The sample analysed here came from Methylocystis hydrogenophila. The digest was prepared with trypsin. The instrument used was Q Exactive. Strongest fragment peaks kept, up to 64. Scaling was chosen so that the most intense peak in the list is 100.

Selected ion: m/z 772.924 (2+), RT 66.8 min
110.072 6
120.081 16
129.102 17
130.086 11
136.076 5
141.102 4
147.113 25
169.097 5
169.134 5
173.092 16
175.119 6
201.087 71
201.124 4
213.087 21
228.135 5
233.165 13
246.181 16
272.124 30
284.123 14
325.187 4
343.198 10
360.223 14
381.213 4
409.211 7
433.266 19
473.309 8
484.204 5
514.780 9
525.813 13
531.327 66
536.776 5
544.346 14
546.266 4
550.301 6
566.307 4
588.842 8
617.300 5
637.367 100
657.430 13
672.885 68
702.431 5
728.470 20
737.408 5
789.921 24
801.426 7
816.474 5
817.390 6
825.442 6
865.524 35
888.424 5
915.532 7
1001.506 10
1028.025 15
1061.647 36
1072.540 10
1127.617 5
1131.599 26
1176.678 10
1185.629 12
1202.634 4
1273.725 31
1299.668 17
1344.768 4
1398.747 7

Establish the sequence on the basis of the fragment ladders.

The precursor at m/z 772.924, charge 2+, has a neutral mass of 1543.833 Da.

For the y series, read from the C-terminus and start from water plus a proton (19.018):
y1 147.113: +128.095 = K
y2 246.181: +99.068 = V
y3 360.223: +114.042 = N
y4 473.309: +113.086 = L/I
y5 544.346: +71.037 = A
y6 657.430: +113.084 = L/I
y7 728.470: +71.040 = A
y8 865.524: +137.054 = H
y10 1061.647: +196.123 = possibly P + V (order not shown)
y11 1176.678: +115.031 = D
y12 1273.725: +97.047 = P
y13 1344.768: +71.043 = A
Last y ion to MH+: 200.07 = possibly A + E (order not shown)

Beginning at a proton (1.007), read the b ions from the N-terminus:
b2 201.087: +200.080 = possibly A + E (order not shown)
b3 272.124: +71.037 = A
b5 484.204: +212.080 = possibly D + P (order not shown)
b ion 817.390: +333.186 = an unassigned stretch
b ion 888.424: +71.034 = A
b ion 1001.506: +113.082 = L/I
b ion 1072.540: +71.034 = A
b ion 1185.629: +113.089 = L/I
b ion 1299.668: +114.039 = N
b ion 1398.747: +99.079 = V
Step from the last b ion to MH+ less water: 128.08 = K

Reading, N- to C-terminus: {200.080}APD{196.123}HALALNVK (unresolved stretches are given as masses). I and L are not distinguished.

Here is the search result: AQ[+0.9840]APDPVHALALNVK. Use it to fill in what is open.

200.080 = AQ[+0.9840] (calculated 200.080)
196.123 = PV (calculated 196.121)
The whole peptide comes to 1543.836 Da, against 1543.833 measured.

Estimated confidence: near certain
Peak annotations: 147.113 -> y1 +K, 246.181 -> y2 +V, 360.223 -> y3 +N, 473.309 -> y4 +L, 544.346 -> y5 +A, 657.430 -> y6 +L, 728.470 -> y7 +A, 865.524 -> y8 +H, 433.266 -> y8++, 1061.647 -> y10 +PV, 531.327 -> y10++, 1176.678 -> y11 +D, 588.842 -> y11++, 1273.725 -> y12 +P, 637.367 -> y12++, 1344.768 -> y13 +A, 672.885 -> y13++, 737.408 -> y14++ +Q[+0.9840], 201.087 -> b2 +AQ[+0.9840], 272.124 -> b3 +A, 484.204 -> b5 +PD, 817.390 -> b8 +PVH, 888.424 -> b9 +A, 1001.506 -> b10 +L, 1072.540 -> b11 +A, 536.776 -> b11++, 1185.629 -> b12 +L, 1299.668 -> b13 +N, 1398.747 -> b14 +V, 129.102 -> y1-H2O, 130.086 -> y1-NH3, 343.198 -> y3-NH3, 173.092 -> a2, 141.102 -> internal-AP-CO, 169.097 -> internal-AP, 213.087 -> internal-PD, 228.135 -> internal-LN, 284.123 -> internal-APD, 409.211 -> internal-PDPV, 546.266 -> internal-PDPVH, 617.300 -> internal-PDPVHA, 110.072 -> imm H